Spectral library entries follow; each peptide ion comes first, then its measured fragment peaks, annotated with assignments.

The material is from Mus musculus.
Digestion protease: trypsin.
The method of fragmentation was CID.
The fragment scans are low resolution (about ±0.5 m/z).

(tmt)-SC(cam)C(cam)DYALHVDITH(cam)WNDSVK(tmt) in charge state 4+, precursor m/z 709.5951
376.26 / 16% y1,
458.26 / 7%,
475.24 / 9% y2,
493.85 / 9%,
562.22 / 26% y3,
579.69 / 62% y12^3,
586.87 / 9%,
596.67 / 5%,
604.67 / 9%,
605.68 / 20%,
611.01 / 25%,
614.34 / 14%,
617.33 / 16% y13^3,
618.78 / 72% b8^2,
620.38 / 97% b13^3,
637.10 / 6% b3,
640.98 / 10% y14^3,
667.50 / 6%,
668.21 / 18% b9^2,
668.91 / 14%,
672.95 / 15%,
677.23 / 22% y4,
682.36 / 31% b14^3,
689.72 / 16%,
693.40 / 17% y9^2,
694.21 / 8%,
695.51 / 100% y15^3,
698.68 / 8%,
700.75 / 9%,
705.00 / 6% parent-H2O^4,
720.53 / 21%,
725.50 / 6% b10^2,
726.34 / 10%,
742.16 / 9%,
750.88 / 54% y10^2,
752.06 / 76% b4,
753.20 / 8% b4 13C,
758.80 / 56% b16^3,
781.79 / 15%,
782.78 / 5%,
787.81 / 21%,
791.36 / 31% y5,
792.39 / 10% y5 13C,
800.59 / 74% y11^2,
801.66 / 6%,
810.75 / 5%,
814.44 / 6%,
815.27 / 11%,
824.11 / 15%,
832.83 / 11% b12^2,
860.37 / 9%,
869.16 / 83% y12^2,
893.26 / 7%,
915.22 / 8% b5,
916.15 / 5% b5 13C,
925.55 / 12% y13^2,
961.30 / 7% y14^2,
977.29 / 29% y6,
978.47 / 17% y6 13C,
986.14 / 21% b6,
987.30 / 13% b6 13C,
1099.25 / 25% b7,
1100.23 / 11% b7 13C,
1101.13 / 8%
Match probability: 85%

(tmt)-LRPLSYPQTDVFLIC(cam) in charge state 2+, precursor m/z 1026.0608
499.20 / 2% b2,
698.20 / 2%,
700.84 / 30% b10^2,
750.33 / 19% b11^2,
796.29 / 2%,
809.73 / 2%,
823.82 / 49% b12^2,
824.90 / 2%,
834.77 / 2%,
847.75 / 2%,
866.46 / 5%,
871.44 / 2%,
879.79 / 4%,
880.43 / 100% b13^2,
881.43 / 2%,
882.15 / 1%,
890.24 / 2%,
922.97 / 6%,
925.27 / 2%,
927.73 / 2%,
928.99 / 2%,
936.93 / 88% b14^2,
938.71 / 2%,
946.14 / 2%,
947.07 / 1%,
947.78 / 2%,
955.75 / 6%,
959.37 / 10% b6,
960.30 / 2% b6 13C,
968.69 / 2%,
971.37 / 2%,
973.46 / 5%,
982.94 / 2%,
984.90 / 2%,
990.28 / 3%,
991.00 / 5%,
993.09 / 2%,
995.59 / 3%,
999.54 / 4%,
1001.48 / 4%,
1003.29 / 1%,
1004.38 / 12%,
1005.38 / 3%,
1006.17 / 1%,
1008.06 / 2%,
1009.99 / 2%,
1016.63 / 3%,
1017.34 / 4%,
1092.29 / 5% y9,
1126.37 / 1%,
1183.35 / 2%,
1184.44 / 2%,
1285.61 / 2% b9,
1295.65 / 2%,
1400.61 / 7% b10,
1401.54 / 2% b10 13C,
1499.69 / 7% b11,
1500.68 / 2% b11 13C,
1552.49 / 2%,
1646.71 / 7% b12,
1647.70 / 2% b12 13C,
1759.73 / 7% b13,
1760.93 / 3% b13 13C,
1872.84 / 2%
Match probability: 99%